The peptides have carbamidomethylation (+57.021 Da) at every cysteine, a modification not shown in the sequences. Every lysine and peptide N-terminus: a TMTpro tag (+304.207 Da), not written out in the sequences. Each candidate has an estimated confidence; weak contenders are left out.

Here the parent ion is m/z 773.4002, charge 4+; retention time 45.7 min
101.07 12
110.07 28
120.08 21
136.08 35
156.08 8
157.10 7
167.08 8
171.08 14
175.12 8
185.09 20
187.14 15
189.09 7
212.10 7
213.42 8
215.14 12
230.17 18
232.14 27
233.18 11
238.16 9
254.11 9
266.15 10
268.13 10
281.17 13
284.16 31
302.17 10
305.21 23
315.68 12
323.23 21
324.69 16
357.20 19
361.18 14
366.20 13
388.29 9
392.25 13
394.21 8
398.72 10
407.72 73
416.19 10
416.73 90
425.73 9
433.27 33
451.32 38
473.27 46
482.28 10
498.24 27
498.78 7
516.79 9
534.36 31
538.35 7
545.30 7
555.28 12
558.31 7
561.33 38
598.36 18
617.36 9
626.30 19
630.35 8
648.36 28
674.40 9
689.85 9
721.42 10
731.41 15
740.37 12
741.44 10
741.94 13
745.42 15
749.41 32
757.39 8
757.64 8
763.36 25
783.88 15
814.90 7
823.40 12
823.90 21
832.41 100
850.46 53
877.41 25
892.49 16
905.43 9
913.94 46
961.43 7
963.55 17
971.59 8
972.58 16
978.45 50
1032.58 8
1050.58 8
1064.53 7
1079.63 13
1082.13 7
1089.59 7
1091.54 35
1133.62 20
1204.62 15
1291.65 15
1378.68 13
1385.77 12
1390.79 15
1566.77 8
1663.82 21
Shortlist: {"QQSTTLSTLYPSTSSLLTNHQHEGR": 0.99}
Modifications: only the fixed ones; Formula: C125[13C]7H213N37[15N]2O46; Precursor error: +0.5 ppm; Explained intensity: 57%; Organism: Homo sapiens; Observed mass: 3089.572 Da; Order taken from the database: T8-L9
Annotation: 832.41 y15^2+, 850.46 b5, 978.45 y8, 913.94 y16^2+, 561.33 b2, 136.08 imm. Y, 1091.54 y9, 433.27 b1, 749.41 b4, 284.16 internal TLS-H2O, 110.07 imm. H, 648.36 b3, 498.24 y4, 232.14 y2, 877.41 y7, 763.36 y6, 305.21 tag ion, 823.90 y15-NH3^2+, 1663.82 y15, 1133.62 b8-H2O, 185.09 internal PS, 626.30 y5, 963.55 b6, 187.14 internal TL-CO, 1291.65 y11, 731.41 b4-H2O, 1204.62 y10, 783.88 y14^2+, 361.18 y3, 171.08 internal ST-H2O, 1378.68 y12, 740.37 y13^2+, 215.14 internal TL, 823.40 y15-H2O^2+, 555.28 y15^3+, 101.07 imm. Q, 302.17 internal TLS, 721.42 a4, 689.85 y12^2+, 905.43 y16-NH3^2+, 167.08 internal PS-H2O, 175.12 y1, 630.35 b3-H2O, 1566.77 y14, 1050.58 b7, 961.43 y8-NH3, 157.10 internal PS-CO, 1064.53 y19^2+, 189.09 internal ST

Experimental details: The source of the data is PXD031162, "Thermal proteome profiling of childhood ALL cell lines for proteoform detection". Taxonomy: Homo sapiens. The sample: material: cells; health: childhood B cell precursor acute lymphoblastic leukemia; extract: soluble protein after heat treatment; fraction: 55. The peptides come from proteins digested with trypsin. Fragmentation was carried out by HCD, with Q Exactive HF as the instrument.